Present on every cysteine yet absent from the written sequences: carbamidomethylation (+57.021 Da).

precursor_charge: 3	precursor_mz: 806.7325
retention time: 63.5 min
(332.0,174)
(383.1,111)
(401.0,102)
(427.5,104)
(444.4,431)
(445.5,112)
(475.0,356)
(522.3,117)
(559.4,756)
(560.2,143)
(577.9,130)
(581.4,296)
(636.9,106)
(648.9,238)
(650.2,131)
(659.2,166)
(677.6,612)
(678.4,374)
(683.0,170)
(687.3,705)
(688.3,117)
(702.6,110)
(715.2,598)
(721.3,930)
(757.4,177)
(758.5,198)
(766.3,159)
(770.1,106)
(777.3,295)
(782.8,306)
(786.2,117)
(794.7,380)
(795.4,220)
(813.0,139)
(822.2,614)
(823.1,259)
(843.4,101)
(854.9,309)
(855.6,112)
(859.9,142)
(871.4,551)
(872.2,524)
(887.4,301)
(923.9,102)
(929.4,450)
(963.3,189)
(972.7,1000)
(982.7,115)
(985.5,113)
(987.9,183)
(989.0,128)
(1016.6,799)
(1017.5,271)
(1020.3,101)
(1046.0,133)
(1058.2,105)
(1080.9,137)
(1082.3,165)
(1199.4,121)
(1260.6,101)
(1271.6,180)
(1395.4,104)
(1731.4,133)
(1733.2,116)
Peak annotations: y4 = 444.4 | y5 = 559.4 | y6 = 687.3 | y7²⁺ = 401.0 | y8 = 887.4 | y9 = 1016.6 | y11 = 1260.6 | y14²⁺ = 822.2 | y15²⁺ = 871.4 | y15³⁺ = 581.4 | y16²⁺ = 929.4 | y17²⁺ = 972.7 | y17³⁺ = 648.9 | y19²⁺ = 1080.9 | b4 = 475.0 | b11 = 1271.6 | b13²⁺ = 766.3 | b17²⁺ = 987.9 | y14-H2O²⁺ = 813.0 | b13-H2O²⁺ = 757.4 | b6-H2O or b17³⁺ = 659.2 | y4+i = 445.5 | y5+i = 560.2 | y6+i = 688.3 | y9+i = 1017.5
Assignment: (+42.01)-TDESSDVPRELMESIKDVIGR
Estimated confidence: confident
PTMs: acetylation on the N-terminus; Chemical formula: C100H168N28O39S; Calculated mass: 2417.1744 Da; Mass error: +0.5 ppm; Bond coverage: 13 of 20; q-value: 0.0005; Taxon: Mus musculus; Precursor neutral mass: 2417.176 Da

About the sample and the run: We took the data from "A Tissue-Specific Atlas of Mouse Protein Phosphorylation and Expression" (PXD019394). Taxon: Mus musculus. Sample details: run type: fraction series; material: testis; extract: phosphopeptides, SCX-IMAC enrichment; fraction: 10. Digestion: trypsin. Acquisition details: instrument LTQ Orbitrap, fragmentation CID. Low-resolution MS/MS; allow 0.5 m/z on fragment masses.